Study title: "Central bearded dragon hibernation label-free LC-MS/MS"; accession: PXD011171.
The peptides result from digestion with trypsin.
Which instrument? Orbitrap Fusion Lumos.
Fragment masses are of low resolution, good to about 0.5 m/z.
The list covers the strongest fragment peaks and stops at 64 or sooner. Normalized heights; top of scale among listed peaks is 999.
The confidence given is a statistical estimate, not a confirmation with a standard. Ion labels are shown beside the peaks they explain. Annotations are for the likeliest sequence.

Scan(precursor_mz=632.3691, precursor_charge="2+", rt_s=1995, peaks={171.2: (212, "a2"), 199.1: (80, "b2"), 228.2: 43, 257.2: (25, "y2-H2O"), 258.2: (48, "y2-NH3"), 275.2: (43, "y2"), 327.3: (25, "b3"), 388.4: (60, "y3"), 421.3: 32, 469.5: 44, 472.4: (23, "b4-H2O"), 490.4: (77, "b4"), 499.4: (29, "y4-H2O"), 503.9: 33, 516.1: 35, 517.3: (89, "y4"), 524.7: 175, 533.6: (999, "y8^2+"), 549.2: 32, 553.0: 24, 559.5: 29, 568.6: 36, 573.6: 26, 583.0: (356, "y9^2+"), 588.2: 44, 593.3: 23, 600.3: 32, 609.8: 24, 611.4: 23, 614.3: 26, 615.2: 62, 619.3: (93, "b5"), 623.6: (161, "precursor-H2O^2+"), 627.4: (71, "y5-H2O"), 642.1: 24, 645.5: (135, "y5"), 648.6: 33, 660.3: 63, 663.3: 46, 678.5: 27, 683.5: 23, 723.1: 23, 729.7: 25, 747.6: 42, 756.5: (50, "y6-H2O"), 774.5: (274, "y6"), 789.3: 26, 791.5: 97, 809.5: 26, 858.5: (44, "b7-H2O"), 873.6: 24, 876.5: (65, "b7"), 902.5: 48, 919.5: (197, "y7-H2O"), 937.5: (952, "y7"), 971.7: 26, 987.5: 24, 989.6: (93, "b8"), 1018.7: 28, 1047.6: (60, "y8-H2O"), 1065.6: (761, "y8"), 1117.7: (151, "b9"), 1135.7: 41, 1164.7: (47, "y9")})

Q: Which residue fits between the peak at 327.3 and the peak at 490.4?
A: The peaks are 163.1 apart, matching tyrosine (Y) with residue mass 163.1.

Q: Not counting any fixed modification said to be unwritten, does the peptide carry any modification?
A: No, none.

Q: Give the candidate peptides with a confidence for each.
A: VVKYEKELQK
Confidence: very high, 99%
Competing matches: none